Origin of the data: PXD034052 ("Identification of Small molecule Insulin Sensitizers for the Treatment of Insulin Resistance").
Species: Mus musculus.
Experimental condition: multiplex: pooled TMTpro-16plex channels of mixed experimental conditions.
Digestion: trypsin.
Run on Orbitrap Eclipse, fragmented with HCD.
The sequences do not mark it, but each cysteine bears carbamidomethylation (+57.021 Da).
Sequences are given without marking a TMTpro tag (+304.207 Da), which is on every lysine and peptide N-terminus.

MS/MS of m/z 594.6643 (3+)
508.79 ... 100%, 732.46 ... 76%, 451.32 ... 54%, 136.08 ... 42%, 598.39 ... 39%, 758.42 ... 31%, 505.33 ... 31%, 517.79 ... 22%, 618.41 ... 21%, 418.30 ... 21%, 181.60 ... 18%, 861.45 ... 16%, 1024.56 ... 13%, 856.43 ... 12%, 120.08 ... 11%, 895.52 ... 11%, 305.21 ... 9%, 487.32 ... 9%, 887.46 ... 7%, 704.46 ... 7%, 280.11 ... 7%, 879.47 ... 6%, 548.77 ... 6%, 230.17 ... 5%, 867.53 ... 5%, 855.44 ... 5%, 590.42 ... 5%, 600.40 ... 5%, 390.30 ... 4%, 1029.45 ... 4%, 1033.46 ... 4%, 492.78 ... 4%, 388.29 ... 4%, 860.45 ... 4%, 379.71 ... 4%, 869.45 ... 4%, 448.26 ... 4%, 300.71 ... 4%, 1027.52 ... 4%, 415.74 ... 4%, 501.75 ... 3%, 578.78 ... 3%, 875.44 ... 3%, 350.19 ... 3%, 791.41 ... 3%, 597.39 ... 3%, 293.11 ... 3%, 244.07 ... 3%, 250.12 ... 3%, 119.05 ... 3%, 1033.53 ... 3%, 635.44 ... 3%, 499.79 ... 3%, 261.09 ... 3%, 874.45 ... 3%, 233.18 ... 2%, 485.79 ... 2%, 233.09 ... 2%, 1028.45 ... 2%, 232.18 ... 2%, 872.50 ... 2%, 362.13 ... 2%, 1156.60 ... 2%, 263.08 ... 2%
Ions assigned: [(451.32, "y_1 +K"), (598.39, "y_2 +F"), (758.42, "y_3 +C"), (379.71, "y_3++"), (887.46, "y_4 +E"), (418.30, "b_1 +L"), (505.33, "b_2 +S"), (618.41, "b_3 +L"), (732.46, "b_4 +N"), (895.52, "b_5 +Y"), (1024.56, "b_6 +E"), (869.45, "y_4-H2O"), (487.32, "b_2-H2O"), (600.40, "b_3-H2O"), (390.30, "a_1"), (590.42, "a_3"), (704.46, "a_4"), (867.53, "a_5"), (293.11, "YE internal"), (120.08, "immonium F"), (136.08, "immonium Y"), (305.21, "whole tag")]
Top candidate: LSLNYECFK, 99%
PTMs: only the fixed ones
Calculated monoisotopic mass: 1780.9679 Da
Precursor error: +1.8 ppm
Cleavages seen: 8 of 8
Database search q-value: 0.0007
Order not shown by the fragments: none